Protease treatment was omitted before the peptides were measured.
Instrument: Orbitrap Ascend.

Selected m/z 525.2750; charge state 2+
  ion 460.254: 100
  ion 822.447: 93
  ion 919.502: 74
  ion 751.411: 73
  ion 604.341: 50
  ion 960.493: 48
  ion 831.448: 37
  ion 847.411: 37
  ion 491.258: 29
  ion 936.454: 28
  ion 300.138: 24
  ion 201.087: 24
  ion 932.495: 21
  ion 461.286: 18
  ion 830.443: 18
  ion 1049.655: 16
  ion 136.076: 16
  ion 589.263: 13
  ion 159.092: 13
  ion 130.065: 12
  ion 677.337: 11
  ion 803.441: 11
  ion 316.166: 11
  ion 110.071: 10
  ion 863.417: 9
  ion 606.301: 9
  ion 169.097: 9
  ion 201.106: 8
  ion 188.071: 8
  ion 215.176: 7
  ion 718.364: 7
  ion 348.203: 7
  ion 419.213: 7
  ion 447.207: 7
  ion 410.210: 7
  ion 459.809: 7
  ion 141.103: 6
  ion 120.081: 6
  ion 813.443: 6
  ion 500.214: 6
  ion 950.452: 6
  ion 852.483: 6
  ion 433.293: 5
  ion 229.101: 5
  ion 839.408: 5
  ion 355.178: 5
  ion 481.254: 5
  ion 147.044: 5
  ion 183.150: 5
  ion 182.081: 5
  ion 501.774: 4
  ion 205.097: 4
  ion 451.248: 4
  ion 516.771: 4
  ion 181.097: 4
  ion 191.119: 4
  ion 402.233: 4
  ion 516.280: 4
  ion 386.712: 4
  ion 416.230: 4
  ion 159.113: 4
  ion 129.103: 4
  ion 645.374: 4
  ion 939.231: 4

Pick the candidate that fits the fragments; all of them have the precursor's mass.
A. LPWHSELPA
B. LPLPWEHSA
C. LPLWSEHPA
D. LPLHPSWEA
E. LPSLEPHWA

Option D. A count of matched b and y ions gives 3 for A, 3 for B, 3 for C, 8 for D and 3 for E.

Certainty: almost certain, 98%
What each peak is:
immonium H	110.071
immonium W	159.092
a2	183.150
y2-H2O	201.087
internal PLH	348.203
b7++	416.230
a4	433.293
b4	461.286
internal PSWE	500.214
y5	589.263
b6	645.374
internal PLHPSW	718.364
b7-H2O	813.443
b7	831.448
y7	839.408
a8	932.495
y8	936.454
b8	960.493